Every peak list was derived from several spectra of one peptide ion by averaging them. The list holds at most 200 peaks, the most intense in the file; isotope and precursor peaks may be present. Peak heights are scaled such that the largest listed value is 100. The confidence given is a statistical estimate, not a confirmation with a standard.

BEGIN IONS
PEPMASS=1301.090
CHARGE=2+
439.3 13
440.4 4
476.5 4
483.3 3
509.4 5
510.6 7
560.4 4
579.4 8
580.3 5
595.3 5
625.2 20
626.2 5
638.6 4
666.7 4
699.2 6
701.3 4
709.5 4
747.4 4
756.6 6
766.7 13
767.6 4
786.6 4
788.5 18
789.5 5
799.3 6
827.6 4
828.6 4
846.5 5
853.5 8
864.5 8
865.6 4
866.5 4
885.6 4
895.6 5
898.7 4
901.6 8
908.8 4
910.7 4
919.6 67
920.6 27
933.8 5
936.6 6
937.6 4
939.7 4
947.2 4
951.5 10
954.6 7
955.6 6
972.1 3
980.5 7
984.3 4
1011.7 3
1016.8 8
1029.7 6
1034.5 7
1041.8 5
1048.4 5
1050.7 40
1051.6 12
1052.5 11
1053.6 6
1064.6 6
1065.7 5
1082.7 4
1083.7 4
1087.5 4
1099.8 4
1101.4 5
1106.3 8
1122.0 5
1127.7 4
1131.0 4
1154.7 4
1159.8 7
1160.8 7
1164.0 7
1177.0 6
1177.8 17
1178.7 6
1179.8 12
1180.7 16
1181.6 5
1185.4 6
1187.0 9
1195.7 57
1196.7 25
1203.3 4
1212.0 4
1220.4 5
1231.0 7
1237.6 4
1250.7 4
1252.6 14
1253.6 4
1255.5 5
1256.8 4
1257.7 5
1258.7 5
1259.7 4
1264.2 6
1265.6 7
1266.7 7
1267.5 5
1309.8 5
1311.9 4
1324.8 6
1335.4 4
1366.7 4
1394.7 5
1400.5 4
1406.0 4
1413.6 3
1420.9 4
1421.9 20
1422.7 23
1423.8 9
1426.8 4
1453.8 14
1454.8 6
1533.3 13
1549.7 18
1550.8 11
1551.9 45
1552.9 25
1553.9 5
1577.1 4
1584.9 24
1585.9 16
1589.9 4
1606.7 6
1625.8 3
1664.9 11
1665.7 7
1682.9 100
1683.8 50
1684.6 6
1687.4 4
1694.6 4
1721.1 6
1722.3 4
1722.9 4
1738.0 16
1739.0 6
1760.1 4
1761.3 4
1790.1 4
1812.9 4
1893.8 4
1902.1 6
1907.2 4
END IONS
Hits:
#1 KIES(ph)YYSTQIEEMPLEVADYL	fairly high, 95%
Modifications: phosphorylation on S4
Chemical formula: C114H174N23O42PS
Calculated monoisotopic mass: 2600.1645 Da
Matched intensity: 56%
Residues the ladder does not order: K1-Y5, I10-E11, P14-L15, E16-L21
Fragment ions: [(701.3, "b5"), (709.5, "y6"), (766.7, "b6-H3PO4"), (767.6, "b6-H3PO4 M+1"), (846.5, "b6-H2O"), (853.5, "b7-H3PO4"), (864.5, "b6"), (865.6, "b6 M+1"), (901.6, "y8-H2O"), (919.6, "y8"), (920.6, "y8 M+1"), (951.5, "b7"), (954.6, "b8-H3PO4"), (1034.5, "b8-H2O"), (1050.7, "y9"), (1051.6, "y9 M+1"), (1082.7, "b9-H3PO4"), (1179.8, "y10"), (1180.7, "b9"), (1181.6, "b9 M+1"), (1187.0, "b20-H3PO4^2"), (1195.7, "b10-H3PO4"), (1196.7, "b10-H3PO4 M+1"), (1324.8, "b11-H3PO4"), (1421.9, "y12"), (1422.7, "b11"), (1423.8, "b11 M+1"), (1453.8, "b12-H3PO4"), (1454.8, "b12-H3PO4 M+1"), (1549.7, "y13"), (1550.8, "y13 M+1"), (1551.9, "b12"), (1552.9, "b12 M+1"), (1584.9, "b13-H3PO4"), (1585.9, "b13-H3PO4 M+1"), (1664.9, "b13-H2O"), (1682.9, "b13"), (1683.8, "b13 M+1"), (1738.0, "y15"), (1739.0, "y15 M+1")]

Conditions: The specimen is from Plasmodium falciparum. Fragmented by CID. Fragment m/z values are accurate only to about 0.5.